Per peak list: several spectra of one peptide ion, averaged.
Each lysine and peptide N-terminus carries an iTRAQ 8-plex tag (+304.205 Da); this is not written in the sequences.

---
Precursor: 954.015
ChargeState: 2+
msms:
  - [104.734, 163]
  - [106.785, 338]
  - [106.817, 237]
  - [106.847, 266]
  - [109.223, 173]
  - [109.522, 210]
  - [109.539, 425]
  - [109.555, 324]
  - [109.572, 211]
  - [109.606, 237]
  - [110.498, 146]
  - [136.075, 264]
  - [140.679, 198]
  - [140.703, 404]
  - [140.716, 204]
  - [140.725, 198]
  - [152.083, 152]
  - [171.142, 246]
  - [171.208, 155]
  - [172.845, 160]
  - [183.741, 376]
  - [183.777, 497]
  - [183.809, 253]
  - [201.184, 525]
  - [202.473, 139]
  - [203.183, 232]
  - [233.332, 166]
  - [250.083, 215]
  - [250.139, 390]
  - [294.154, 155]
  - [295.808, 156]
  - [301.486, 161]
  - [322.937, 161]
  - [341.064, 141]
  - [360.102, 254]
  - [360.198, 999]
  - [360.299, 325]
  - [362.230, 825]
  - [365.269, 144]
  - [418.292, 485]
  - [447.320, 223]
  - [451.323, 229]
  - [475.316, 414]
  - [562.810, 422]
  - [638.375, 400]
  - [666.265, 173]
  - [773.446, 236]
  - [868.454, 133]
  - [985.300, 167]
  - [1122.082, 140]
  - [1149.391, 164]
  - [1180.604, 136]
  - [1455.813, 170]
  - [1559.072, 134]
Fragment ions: b1 = 362.23 | b2 = 475.32 | b3 = 638.38 | imm Y = 136.08 | y1 = 451.32 | a2 = 447.32
Leading candidate: GIYYVMDYFK [very likely]
Theoretical neutral mass: 1906.0160 Da
Explained intensity: 16%
Bond coverage: 4 of 9
Source protein: Myrosinase 1 (TGG1, P37702)
Position in protein: 399-408
Species: Arabidopsis thaliana
Residues the ladder does not order: Y4-F9

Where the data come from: Sample organism: Arabidopsis thaliana. Fragmented by HCD.